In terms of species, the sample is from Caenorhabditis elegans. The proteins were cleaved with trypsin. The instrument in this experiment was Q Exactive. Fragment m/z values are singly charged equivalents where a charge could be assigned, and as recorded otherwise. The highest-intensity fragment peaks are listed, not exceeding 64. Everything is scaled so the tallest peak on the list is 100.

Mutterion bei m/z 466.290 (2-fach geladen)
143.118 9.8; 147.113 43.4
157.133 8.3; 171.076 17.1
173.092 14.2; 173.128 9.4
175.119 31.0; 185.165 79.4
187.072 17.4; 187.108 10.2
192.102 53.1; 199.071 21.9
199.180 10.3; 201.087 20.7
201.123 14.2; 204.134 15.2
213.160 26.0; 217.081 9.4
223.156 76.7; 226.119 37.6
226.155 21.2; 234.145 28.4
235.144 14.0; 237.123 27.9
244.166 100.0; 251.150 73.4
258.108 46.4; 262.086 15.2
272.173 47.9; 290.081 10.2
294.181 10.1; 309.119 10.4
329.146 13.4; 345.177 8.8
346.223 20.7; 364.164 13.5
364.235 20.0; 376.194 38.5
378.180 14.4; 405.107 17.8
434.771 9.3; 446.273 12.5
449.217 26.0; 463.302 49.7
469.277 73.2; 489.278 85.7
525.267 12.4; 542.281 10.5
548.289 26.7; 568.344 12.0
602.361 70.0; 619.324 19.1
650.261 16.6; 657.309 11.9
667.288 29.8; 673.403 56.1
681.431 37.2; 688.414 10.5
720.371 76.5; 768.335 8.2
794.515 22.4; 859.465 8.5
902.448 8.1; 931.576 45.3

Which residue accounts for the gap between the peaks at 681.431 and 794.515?
The two peaks differ by 113.084; this matches leucine or isoleucine (L/I), residue mass 113.084.

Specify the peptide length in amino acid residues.
8 amino acid residues.

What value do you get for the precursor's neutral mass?
M = (m/z − 1.00728) × 2 = 930.565 Da.

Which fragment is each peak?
{"y1 +K": 147.11, "y2 +P": 244.17, "y4 +PQ": 469.28, "y4++": 235.14, "y5 +V": 568.34, "y6 +L": 681.43, "y7 +L": 794.52, "b2 +HL": 251.15, "b3 +L": 364.24, "b4 +V": 463.30, "b6 +PQ": 688.41, "y2-H2O": 226.16, "b3-H2O": 346.22, "a2": 223.16, "prec": 931.58}

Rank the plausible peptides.
HLLVPQPK
Posterior probability: 99%

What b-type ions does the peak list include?
b2, b3, b4 and b6.

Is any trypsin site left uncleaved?
No.

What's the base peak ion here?
The annotation at m/z 244.166 is y2, which stands for the last 2 residues (PK), charge 1+.

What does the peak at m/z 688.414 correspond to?
That's b6 at m/z 688.414, in other words the first 6 residues (HLLVPQ), charge 1+.